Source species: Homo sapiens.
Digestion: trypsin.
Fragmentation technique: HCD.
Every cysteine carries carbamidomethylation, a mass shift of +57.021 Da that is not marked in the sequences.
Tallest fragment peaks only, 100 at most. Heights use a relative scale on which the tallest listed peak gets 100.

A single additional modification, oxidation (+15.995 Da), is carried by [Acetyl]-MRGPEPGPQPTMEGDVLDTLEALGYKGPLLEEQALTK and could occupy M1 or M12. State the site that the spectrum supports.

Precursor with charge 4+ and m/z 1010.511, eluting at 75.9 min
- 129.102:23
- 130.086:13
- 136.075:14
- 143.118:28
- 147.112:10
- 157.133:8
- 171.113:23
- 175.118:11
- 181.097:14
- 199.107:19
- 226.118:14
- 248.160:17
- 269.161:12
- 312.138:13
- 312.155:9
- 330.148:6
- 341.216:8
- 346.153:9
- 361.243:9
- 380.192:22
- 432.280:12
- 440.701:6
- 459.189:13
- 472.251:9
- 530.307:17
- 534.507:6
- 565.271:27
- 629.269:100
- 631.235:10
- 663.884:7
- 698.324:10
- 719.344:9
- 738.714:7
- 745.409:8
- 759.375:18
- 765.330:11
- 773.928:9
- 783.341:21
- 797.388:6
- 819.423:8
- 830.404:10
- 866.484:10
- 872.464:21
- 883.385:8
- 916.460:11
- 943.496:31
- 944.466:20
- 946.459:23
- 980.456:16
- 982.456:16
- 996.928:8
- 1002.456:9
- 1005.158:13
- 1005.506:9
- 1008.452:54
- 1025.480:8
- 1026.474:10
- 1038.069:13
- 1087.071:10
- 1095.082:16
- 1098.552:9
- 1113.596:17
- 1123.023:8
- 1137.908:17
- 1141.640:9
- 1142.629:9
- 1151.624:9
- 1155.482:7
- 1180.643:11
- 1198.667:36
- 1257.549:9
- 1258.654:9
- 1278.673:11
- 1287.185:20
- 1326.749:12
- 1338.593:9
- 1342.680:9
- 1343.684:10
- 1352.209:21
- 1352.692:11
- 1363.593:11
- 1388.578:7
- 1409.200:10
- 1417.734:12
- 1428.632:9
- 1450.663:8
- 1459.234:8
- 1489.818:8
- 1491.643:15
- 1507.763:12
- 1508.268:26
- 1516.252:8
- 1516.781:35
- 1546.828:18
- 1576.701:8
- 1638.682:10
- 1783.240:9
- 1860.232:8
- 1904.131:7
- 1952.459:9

The signal assigned to b5 at 629.269, b7 at 783.341 and b9 at 1008.452 is compatible with M1 and not with M12. The site is M1, that is, [Acetyl]-M[Oxidation]RGPEPGPQPTMEGDVLDTLEALGYKGPLLEEQALTK.

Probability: 99%
Explained peaks:
147.112: y1 +K
248.160: y2 +T
361.243: y3 +L
432.280: y4 +A
1141.640: y10
1198.667: y11 +G
1326.749: y12 +K
663.884: y12^2
1489.818: y13 +Y
745.409: y13^2
1546.828: y14 +G
773.928: y14^2
1095.082: y20^2
1151.624: y21^2 +L
1287.185: y24^2 +GDV
346.153: b2 +[Acetyl]-M[Oxidation]R
629.269: b5 +GPE
783.341: b7 +PG
440.701: b8^2 +P
1008.452: b9 +Q
1638.682: b15
129.102: y1-18
130.086: y1-17
1180.643: y11-18
1142.629: y21-18^2
1278.673: y24-17^2
1459.234: y27-17^2
1507.763: y28-17^2
565.271: b5-64
719.344: b7-64
765.330: b7-18
980.456: a9
312.138: int PTM-18
330.148: int PTM
380.192: int PGPQ
459.189: int PTME
631.235: int PTMEGD
136.075: Y immonium
1508.268: y28-17^2 iso1